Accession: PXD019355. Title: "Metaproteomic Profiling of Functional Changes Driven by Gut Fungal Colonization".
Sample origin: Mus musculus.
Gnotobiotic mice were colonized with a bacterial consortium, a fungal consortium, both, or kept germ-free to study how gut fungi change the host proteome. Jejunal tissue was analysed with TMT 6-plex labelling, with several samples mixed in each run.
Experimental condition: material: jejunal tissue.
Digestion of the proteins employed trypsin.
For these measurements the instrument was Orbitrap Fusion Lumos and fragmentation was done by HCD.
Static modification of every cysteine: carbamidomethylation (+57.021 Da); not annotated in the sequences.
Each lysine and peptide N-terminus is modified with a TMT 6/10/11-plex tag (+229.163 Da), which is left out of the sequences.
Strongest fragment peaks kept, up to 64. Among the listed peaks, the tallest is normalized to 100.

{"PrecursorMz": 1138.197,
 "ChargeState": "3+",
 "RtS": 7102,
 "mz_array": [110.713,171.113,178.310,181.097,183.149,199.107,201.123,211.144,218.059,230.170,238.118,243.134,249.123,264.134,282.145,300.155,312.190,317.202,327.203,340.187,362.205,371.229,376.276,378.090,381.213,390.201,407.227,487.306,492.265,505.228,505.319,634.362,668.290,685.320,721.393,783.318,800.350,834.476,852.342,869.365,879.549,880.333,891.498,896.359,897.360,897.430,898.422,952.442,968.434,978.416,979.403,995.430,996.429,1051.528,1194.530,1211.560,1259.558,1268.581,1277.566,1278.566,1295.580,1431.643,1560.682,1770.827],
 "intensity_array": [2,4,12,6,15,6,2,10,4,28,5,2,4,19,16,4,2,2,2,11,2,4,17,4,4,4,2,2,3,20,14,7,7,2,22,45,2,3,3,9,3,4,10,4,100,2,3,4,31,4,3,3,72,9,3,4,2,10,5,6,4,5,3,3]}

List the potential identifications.
CDYDNVPTTVFTPLEYGCCGLSEEK
Chance of being right: 0.99

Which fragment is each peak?
897.360 = b5, 996.429 = b6, 783.318 = b4, 968.434 = a6, 230.170 = tag ion, 721.393 = y4, 505.228 = b2, 376.276 = y1, 282.145 = internal-PTT-H2O, 183.149 = internal-PL-CO, 505.319 = y2, 340.187 = internal-PLE, 1268.581 = y9, 891.498 = y6, 211.144 = internal-PL, 869.365 = a5, 1051.528 = y7, 668.290 = b3, 634.362 = y3, 199.107 = internal-PT, 181.097 = internal-PT-H2O, 1278.566 = b9-H2O M+1, 1277.566 = b9-H2O, 1431.643 = y10, 1211.560 = y8, 880.333 = b5-NH3, 978.416 = b6-H2O, 378.090 = internal-GCC, 218.059 = internal-GC, 300.155 = internal-PTT, 171.113 = internal-GL, 249.123 = internal-FT, 1295.580 = b9, 390.201 = b1, 834.476 = y5, 1560.682 = y11, 1770.827 = y13, 1194.530 = b8, 979.403 = b6-NH3, 312.190 = internal-TPL, 362.205 = a1, 243.134 = internal-LE, 487.306 = y2-H2O, 201.123 = internal-TV

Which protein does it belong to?
Thioredoxin reductase 1, cytoplasmic (Txnrd1, Q9JMH6), residues 479 to 503.

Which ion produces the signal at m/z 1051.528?
Identity of m/z 1051.528: y7 - the last 7 residues (CGLSEEK), charge 1+.

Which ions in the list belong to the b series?
b1, b2, b3, b4, b5, b6, b8 and b9.